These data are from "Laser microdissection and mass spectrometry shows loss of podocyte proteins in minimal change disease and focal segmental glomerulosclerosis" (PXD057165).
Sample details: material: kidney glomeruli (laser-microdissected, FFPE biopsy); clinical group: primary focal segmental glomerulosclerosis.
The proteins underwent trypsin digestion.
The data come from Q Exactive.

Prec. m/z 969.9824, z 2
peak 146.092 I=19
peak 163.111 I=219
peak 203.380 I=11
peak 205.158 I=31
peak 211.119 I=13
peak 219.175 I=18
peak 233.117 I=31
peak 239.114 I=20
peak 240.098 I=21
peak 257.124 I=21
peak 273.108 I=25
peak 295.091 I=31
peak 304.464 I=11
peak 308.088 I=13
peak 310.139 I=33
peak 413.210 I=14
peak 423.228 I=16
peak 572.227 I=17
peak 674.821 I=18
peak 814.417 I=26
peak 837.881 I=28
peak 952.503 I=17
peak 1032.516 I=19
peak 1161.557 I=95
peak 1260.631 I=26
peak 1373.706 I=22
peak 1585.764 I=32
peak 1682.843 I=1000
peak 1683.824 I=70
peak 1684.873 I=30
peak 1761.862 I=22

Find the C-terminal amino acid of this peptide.
Arginine, R.

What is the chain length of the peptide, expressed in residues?
Number of residues: 16.

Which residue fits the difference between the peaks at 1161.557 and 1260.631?
The match is valine (V): gap 99.074, residue mass 99.068.

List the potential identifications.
{"QQPPDLVEFAVEYFTR": 0.99}

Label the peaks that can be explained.
423.23 y3, 814.42 y6, 1032.52 y8, 1161.56 y9, 1260.63 y10, 1373.71 y11, 1585.76 y13, 1682.84 y14, 257.12 b2, 239.11 b2-18, 240.10 b2-17, 310.14 internal PPD

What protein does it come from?
cAMP-dependent protein kinase type II-alpha regulatory subunit (PRKAR2A, P13861), residues 24 to 39.

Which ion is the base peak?
You are looking at y14 at m/z 1682.843, which corresponds to the last 14 residues (PPDLVEFAVEYFTR), charge 1+.